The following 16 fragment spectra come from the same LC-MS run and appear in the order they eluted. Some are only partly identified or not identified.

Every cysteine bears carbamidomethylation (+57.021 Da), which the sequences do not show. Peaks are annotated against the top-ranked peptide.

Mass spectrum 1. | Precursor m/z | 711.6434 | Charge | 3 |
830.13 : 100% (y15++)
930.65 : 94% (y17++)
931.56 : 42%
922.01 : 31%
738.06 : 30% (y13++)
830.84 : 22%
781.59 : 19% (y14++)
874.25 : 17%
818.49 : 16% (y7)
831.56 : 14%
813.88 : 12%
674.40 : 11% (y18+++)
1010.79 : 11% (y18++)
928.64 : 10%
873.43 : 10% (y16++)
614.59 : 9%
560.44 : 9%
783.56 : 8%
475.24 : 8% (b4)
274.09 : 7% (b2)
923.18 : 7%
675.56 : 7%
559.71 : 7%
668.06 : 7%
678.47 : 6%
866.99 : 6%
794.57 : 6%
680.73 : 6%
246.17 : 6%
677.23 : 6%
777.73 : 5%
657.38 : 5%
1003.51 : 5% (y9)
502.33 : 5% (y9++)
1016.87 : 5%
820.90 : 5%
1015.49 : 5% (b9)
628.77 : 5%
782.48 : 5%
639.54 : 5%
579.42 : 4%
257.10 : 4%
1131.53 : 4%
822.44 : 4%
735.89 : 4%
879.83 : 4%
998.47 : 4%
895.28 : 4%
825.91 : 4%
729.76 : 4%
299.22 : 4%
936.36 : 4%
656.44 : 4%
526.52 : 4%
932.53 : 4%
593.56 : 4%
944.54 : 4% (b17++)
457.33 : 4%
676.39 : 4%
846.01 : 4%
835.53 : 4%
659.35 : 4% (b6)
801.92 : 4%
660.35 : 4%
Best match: LCNSPSPQMN[+0.9840]GKPCEGEAR
Probability correct: 90%
Close rivals: none in contention
Explained intensity: 48%
Order taken from the database: P7-M9, G11-K12, P13-E17, A18-R19

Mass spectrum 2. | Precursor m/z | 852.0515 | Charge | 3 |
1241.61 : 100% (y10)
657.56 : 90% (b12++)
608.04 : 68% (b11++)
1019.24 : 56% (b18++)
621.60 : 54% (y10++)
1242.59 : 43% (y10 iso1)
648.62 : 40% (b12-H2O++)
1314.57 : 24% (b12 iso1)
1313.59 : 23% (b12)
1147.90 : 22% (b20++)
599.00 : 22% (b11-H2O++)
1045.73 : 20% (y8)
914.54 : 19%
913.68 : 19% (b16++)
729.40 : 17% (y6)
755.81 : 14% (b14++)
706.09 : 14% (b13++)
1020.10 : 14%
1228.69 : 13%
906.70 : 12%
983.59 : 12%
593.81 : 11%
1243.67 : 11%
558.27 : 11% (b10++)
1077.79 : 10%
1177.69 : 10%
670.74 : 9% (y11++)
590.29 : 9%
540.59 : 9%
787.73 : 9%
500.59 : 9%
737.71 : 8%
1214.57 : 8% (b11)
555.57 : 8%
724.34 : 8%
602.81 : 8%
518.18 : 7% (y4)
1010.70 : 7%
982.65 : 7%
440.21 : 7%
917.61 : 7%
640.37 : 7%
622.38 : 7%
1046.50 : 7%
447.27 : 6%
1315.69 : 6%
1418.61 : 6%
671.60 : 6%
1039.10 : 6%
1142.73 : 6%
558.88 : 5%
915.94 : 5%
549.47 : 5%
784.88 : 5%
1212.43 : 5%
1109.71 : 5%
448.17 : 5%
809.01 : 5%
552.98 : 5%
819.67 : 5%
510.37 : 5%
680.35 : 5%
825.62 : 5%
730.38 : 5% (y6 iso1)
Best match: HPYTGPSCSQVVPVCRPNPCQN
Probability correct: 90%
Close rivals: none in contention
Explained intensity: 67%
Order taken from the database: H1-Q10, C15-R16, P17-N18, P19-C20, Q21-N22

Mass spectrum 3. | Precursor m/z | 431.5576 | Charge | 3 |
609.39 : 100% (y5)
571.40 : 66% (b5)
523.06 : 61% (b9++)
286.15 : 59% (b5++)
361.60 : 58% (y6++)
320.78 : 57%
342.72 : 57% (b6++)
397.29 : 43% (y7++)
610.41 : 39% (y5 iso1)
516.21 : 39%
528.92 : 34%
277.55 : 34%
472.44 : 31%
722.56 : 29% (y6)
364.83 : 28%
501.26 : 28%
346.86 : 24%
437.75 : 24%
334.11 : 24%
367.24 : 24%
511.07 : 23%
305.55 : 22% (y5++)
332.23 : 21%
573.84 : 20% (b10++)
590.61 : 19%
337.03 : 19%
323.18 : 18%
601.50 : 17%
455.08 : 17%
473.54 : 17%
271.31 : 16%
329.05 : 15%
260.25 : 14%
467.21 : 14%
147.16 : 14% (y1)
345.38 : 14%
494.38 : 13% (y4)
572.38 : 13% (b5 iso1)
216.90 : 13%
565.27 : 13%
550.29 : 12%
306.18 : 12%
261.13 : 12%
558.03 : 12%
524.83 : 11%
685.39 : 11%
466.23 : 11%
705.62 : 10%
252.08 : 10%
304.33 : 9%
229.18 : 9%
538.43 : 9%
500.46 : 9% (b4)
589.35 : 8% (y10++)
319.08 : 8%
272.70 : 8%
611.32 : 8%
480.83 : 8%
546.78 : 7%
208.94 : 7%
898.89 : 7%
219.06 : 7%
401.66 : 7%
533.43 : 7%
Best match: N[+0.9840]RNNALDFVTK
Probability correct: 45%
Close rivals: NRN[+0.9840]NALDFVTK 30%; NRNN[+0.9840]ALDFVTK 20%
The doubt is over which residue is modified.

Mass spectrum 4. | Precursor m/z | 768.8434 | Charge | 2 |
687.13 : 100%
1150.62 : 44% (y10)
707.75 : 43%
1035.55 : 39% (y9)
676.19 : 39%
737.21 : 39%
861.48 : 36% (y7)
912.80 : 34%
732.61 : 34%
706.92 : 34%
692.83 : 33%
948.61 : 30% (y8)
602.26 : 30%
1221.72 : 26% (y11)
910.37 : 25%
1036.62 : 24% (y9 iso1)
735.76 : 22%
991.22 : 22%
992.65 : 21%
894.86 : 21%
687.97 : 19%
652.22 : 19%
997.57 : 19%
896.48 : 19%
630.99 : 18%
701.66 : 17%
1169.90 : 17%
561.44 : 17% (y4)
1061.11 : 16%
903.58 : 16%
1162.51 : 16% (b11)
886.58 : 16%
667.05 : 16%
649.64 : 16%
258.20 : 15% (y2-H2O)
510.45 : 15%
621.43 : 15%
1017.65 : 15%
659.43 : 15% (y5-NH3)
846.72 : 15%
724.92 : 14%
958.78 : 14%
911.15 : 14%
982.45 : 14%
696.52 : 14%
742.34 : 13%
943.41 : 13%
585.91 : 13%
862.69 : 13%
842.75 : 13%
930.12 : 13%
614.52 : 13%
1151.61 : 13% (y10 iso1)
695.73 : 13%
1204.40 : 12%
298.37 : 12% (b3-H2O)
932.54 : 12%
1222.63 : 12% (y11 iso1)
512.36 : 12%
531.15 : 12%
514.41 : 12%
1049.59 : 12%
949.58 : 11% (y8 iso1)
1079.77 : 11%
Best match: VSEADSSNADWVT[+27.9949]K
Probability correct: 85%
Close rivals: none in contention
Explained intensity: 23%
Order taken from the database: V1-E3, N8-D10, V12-K14

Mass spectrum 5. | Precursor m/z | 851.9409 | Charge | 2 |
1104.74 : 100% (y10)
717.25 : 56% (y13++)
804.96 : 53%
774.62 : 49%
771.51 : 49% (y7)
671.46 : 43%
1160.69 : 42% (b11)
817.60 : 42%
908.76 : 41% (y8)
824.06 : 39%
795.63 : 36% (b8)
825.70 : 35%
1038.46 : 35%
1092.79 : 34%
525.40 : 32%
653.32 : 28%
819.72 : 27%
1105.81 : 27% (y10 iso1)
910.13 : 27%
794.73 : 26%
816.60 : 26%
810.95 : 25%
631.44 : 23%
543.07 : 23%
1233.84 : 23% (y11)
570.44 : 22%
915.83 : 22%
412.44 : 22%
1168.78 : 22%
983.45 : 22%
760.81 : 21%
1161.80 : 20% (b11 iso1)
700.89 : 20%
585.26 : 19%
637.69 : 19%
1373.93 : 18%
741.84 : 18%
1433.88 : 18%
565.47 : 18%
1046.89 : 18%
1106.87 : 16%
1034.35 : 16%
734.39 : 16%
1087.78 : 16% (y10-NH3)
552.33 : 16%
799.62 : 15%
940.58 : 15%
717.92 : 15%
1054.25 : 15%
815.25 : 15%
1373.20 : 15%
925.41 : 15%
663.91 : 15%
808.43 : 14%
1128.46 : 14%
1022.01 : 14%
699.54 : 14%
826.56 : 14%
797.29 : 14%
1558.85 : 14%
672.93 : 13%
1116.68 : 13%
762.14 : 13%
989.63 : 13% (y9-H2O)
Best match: NGVAQEPVHLDS[+27.9949]PAIK
Probability correct: 20%
Close rivals: NGVAQEPVHLDSPAIK[+27.9949] 15%
The doubt is over which residue is modified.

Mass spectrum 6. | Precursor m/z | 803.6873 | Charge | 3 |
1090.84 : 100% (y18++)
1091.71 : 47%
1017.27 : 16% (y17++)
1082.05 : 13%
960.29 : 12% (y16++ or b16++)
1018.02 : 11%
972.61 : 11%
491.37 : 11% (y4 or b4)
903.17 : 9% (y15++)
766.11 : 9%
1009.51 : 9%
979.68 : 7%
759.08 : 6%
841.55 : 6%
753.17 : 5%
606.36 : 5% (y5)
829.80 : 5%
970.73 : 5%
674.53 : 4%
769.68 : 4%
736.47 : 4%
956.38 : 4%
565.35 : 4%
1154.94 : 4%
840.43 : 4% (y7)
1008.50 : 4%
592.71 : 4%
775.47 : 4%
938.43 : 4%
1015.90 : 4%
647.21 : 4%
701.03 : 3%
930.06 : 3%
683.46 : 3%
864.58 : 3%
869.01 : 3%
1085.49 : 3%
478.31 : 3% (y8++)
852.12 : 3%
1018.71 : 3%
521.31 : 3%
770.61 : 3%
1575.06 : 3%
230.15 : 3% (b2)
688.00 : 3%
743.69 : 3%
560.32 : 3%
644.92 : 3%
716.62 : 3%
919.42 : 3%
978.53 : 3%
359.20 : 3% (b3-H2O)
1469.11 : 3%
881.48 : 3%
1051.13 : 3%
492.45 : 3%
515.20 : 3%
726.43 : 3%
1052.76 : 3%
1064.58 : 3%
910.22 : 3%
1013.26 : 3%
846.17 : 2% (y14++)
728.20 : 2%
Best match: TQFNNNEYSQDLDAYN[+0.9840]TKDK
Probability correct: 90%
Close rivals: none in contention
Explained intensity: 39%
Order taken from the database: T1-Q2, E7-L12, A14-Y15, N16-K20

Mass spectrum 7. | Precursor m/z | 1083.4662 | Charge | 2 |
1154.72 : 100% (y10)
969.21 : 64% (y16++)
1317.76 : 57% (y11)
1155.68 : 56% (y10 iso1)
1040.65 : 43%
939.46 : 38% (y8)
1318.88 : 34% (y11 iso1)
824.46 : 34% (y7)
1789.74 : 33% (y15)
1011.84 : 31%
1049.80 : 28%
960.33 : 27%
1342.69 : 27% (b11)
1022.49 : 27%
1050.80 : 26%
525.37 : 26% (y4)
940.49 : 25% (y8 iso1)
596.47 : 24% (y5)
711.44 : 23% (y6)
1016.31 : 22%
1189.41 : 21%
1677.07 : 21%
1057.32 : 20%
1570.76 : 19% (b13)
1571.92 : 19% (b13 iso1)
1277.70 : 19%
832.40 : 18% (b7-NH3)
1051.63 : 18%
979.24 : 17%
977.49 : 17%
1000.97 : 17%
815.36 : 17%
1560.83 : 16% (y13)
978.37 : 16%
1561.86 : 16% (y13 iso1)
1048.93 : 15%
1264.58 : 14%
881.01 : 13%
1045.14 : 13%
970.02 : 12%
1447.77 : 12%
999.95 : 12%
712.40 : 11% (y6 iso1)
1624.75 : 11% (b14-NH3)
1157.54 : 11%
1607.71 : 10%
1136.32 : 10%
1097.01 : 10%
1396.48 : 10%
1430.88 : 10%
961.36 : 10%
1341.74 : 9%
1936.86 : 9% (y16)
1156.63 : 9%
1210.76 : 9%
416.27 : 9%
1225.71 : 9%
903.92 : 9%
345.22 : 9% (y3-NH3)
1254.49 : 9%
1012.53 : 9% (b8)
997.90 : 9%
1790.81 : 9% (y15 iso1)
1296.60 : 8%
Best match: TQFNN[+0.9840]NEYSQDLDAYNTK
Probability correct: 40%
Close rivals: TQFN[+0.9840]NNEYSQDLDAYNTK 30%; TQFNNN[+0.9840]EYSQDLDAYNTK 20%
The doubt is over which residue is modified.

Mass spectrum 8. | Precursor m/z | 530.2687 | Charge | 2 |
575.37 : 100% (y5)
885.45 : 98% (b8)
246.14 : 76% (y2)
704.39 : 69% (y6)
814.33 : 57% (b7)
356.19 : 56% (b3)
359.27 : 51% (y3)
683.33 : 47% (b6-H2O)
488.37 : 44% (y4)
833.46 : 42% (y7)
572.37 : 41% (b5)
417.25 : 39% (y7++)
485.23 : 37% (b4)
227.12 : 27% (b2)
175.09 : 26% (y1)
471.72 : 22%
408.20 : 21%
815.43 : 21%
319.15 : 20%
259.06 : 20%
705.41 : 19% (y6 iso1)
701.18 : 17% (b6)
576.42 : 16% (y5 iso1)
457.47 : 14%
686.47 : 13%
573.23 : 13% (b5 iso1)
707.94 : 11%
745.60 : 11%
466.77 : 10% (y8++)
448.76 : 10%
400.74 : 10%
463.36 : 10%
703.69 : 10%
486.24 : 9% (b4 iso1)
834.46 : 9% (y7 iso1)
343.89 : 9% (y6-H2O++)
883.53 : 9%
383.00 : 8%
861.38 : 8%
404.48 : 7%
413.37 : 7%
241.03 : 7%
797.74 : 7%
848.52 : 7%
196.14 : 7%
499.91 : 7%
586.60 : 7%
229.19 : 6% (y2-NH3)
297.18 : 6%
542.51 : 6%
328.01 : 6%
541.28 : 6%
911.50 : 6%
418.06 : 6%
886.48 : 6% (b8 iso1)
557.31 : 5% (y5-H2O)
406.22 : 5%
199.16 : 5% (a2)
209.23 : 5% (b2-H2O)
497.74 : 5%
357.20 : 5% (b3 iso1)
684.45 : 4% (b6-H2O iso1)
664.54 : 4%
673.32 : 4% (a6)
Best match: [+27.9949]-VVEESELAR
Probability correct: 90%
Close rivals: none in contention
Explained intensity: 75%
Order taken from the database: none

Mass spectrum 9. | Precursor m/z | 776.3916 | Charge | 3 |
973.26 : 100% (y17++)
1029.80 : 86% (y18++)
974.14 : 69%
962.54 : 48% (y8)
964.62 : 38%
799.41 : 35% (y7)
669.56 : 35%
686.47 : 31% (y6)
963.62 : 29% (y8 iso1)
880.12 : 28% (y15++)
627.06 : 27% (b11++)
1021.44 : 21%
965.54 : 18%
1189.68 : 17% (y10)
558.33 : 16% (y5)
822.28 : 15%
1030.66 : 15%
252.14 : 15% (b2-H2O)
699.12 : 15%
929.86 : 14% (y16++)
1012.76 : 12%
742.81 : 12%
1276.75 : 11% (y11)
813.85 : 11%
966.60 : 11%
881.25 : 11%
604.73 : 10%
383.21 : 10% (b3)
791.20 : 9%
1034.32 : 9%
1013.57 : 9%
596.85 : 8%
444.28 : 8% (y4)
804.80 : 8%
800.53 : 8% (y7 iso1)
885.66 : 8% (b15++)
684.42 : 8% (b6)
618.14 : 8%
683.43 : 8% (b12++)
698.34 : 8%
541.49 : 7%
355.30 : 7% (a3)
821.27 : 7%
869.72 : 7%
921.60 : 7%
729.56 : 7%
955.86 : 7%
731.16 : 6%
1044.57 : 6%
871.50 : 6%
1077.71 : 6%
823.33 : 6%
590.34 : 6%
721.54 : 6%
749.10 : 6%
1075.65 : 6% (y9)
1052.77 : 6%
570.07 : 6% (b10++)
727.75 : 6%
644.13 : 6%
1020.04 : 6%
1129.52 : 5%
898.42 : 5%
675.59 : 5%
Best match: [+27.9949]-KLISVDTEHSNIYLQNGPDR
Probability correct: 80%
Close rivals: none in contention

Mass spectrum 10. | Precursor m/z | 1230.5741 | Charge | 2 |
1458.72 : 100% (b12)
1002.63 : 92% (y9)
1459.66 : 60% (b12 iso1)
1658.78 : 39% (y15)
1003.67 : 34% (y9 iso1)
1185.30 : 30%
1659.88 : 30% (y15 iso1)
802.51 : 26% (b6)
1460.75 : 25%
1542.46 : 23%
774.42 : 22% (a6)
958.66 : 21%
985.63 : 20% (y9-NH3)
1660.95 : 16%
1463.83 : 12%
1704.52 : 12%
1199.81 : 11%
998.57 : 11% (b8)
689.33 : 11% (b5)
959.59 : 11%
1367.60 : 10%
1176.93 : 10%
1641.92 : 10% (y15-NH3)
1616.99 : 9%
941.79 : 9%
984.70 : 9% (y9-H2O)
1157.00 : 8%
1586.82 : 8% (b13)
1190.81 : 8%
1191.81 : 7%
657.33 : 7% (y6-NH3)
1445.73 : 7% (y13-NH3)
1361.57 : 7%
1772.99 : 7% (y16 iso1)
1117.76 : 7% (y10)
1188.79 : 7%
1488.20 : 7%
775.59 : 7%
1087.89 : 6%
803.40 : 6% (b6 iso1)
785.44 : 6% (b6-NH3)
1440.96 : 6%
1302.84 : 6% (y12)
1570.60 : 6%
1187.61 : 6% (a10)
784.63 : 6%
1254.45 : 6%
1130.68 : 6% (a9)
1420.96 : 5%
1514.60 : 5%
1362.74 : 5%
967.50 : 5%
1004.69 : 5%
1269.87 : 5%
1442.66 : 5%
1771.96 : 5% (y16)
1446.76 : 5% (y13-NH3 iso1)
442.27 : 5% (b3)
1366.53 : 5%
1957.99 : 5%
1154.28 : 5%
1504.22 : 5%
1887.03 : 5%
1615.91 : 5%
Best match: [+27.9949]-RQECSIPVCGQDQVTVAMTPR
Probability correct: 30%
Close rivals: none in contention

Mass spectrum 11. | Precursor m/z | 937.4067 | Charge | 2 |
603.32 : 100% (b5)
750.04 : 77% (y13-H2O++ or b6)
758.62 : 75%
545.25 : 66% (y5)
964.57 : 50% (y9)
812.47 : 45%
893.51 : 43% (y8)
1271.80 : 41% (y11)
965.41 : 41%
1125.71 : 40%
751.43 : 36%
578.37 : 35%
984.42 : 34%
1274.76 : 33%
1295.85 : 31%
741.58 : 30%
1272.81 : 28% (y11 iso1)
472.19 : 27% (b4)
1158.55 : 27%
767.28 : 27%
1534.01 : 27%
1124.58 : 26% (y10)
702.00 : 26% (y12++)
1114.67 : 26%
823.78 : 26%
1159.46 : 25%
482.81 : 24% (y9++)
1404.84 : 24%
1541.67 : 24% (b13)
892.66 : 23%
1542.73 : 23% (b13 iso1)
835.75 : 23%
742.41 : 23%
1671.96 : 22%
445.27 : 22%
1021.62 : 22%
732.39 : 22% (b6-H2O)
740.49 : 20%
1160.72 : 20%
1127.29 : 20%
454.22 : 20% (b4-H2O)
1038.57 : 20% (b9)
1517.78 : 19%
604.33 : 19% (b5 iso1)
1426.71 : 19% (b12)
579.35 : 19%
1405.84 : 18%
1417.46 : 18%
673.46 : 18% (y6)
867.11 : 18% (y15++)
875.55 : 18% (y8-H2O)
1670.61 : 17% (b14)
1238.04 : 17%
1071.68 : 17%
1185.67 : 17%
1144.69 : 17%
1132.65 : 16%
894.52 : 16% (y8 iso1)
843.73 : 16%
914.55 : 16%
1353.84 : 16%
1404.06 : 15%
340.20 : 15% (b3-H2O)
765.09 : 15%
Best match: [+27.9949]-ITDNMFCAGYKPDEGK
Probability correct: 90%
Close rivals: none in contention
Explained intensity: 43%
Order taken from the database: T2-N4, G15-K16

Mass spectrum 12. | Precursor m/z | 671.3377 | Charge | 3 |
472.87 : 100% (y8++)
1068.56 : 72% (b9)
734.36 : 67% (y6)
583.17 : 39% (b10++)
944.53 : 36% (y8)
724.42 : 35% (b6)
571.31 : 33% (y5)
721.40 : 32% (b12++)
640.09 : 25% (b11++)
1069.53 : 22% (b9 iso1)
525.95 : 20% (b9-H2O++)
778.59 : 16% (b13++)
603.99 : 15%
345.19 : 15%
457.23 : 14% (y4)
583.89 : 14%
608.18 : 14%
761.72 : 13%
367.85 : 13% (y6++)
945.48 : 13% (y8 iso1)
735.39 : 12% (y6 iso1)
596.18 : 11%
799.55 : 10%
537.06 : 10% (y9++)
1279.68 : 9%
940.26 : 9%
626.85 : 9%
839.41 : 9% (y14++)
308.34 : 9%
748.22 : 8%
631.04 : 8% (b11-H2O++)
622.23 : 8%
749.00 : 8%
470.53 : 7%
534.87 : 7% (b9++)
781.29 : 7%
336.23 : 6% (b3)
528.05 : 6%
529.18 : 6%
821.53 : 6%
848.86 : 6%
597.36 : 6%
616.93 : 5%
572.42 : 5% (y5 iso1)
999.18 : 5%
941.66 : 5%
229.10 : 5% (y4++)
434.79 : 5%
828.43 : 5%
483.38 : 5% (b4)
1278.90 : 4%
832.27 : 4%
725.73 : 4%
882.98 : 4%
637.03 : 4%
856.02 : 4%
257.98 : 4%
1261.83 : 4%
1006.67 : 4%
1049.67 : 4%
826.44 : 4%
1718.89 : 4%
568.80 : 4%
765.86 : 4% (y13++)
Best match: [+27.9949]-GHLFLQTDQPIYNPGQR
Probability correct: 80%
Close rivals: none in contention

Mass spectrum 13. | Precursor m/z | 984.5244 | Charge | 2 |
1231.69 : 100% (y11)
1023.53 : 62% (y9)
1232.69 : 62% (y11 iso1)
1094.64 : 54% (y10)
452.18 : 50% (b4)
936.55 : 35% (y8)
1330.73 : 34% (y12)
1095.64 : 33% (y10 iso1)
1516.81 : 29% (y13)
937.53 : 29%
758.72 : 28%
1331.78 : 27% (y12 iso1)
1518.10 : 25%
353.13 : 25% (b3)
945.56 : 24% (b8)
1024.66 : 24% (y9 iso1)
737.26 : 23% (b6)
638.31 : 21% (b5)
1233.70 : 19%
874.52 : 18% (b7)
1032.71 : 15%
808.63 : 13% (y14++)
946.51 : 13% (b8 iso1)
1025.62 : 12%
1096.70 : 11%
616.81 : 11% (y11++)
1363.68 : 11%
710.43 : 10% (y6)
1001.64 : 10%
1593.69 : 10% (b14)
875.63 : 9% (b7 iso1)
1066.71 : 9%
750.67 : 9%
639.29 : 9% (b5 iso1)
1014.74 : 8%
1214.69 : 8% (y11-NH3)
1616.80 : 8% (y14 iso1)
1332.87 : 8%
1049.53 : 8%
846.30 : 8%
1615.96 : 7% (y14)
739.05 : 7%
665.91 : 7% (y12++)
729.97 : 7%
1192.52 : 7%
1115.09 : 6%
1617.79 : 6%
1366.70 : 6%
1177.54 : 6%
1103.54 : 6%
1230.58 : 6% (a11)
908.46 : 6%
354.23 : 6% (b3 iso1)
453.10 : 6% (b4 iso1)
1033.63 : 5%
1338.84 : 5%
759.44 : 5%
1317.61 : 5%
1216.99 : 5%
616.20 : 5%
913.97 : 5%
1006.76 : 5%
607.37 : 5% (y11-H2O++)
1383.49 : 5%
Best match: [+27.9949]-NPLVWVHASPEHVVVTR
Probability correct: 90%
Close rivals: none in contention
Explained intensity: 71%
Order taken from the database: N1-L3, P10-E11, H12-V14, V15-R17

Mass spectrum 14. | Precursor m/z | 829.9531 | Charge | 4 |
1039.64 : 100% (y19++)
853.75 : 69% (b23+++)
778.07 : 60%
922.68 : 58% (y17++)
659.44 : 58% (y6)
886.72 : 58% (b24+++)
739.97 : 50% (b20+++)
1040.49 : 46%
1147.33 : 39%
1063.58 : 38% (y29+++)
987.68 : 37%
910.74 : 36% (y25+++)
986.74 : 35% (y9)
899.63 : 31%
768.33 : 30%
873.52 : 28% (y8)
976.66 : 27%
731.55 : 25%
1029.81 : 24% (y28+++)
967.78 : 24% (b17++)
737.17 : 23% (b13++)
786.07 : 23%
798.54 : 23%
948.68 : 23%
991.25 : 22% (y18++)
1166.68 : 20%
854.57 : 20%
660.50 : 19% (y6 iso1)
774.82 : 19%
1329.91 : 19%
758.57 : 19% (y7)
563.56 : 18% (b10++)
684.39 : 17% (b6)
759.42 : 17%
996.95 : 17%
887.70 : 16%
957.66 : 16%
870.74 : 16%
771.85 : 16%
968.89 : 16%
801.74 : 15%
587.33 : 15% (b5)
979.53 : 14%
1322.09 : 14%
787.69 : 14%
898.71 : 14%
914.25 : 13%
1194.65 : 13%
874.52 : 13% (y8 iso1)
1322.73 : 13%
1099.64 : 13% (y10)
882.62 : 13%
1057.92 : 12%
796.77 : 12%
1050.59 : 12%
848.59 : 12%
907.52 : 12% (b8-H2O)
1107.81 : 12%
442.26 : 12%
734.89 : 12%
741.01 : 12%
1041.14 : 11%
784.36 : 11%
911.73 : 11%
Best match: KTDELPQLVTLPHPNLHGPEILDVPSTVQK via the M+1 peak
Probability correct: 80%
Close rivals: KTDELPQLVTLPHPN[+0.9840]LHGPEILDVPSTVQK 5%

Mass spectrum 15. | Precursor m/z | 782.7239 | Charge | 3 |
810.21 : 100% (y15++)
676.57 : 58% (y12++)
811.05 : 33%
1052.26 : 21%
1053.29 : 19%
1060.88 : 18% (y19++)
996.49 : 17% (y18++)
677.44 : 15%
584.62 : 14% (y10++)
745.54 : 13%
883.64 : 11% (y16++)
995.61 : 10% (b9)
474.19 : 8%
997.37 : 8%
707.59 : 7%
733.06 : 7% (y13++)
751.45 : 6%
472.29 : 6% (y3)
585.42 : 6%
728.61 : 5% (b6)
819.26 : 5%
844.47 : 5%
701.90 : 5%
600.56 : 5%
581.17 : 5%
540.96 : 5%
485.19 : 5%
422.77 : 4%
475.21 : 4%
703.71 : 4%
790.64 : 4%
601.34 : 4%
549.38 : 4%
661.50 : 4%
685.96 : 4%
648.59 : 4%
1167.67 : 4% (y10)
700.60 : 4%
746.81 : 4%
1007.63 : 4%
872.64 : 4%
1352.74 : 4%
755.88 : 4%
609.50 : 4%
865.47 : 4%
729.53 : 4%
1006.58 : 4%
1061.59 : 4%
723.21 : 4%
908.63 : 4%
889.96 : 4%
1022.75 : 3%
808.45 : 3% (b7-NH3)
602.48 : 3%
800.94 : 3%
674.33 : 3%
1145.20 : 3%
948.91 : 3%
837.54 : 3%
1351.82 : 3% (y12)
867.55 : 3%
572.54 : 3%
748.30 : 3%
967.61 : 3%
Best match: LLQD[-18.0106]EFPGIPSPLDAAVECHR
Probability correct: 65%
Close rivals: LLQDE[-18.0106]FPGIPSPLDAAVECHR 25%
The doubt is over which residue is modified.

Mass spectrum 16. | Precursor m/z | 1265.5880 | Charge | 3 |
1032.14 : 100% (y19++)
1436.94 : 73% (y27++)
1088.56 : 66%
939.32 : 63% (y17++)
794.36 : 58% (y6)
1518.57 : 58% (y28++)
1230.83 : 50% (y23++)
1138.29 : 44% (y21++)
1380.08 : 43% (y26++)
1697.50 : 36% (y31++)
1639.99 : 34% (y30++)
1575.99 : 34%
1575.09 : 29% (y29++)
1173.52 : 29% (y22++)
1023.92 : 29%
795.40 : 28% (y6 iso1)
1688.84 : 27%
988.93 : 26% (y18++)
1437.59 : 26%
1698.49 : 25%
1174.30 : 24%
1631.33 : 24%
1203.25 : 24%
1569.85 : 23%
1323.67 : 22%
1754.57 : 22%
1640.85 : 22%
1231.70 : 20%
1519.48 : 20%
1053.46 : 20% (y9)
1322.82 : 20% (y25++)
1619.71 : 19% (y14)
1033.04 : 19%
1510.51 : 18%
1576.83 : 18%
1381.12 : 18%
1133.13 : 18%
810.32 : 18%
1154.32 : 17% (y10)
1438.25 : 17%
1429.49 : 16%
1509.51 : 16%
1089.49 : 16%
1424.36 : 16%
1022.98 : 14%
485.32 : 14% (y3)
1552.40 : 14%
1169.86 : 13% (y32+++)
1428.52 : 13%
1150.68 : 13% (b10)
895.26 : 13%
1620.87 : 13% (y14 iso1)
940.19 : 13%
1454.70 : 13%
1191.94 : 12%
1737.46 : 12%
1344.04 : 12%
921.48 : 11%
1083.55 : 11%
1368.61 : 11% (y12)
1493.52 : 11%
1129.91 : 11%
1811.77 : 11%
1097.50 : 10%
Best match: GMVLDENYNNLANAVISVSGINHDVTSGDHGDYFR via the M+1 peak
Probability correct: 70%
Close rivals: GMVLDENYNN[+0.9840]LANAVISVSGINHDVTSGDHGDYFR 5%; GMVLDENYNNLAN[+0.9840]AVISVSGINHDVTSGDHGDYFR 5%

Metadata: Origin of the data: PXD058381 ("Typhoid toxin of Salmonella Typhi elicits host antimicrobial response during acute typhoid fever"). The sample material stems from Homo sapiens. Experimental condition: material: blood plasma, immunodepleted of 14 abundant proteins. Enzyme used for proteolysis: trypsin. Fragmentation by CID; spectra measured on LTQ Orbitrap Elite. Fragment m/z values are accurate only to about 0.5.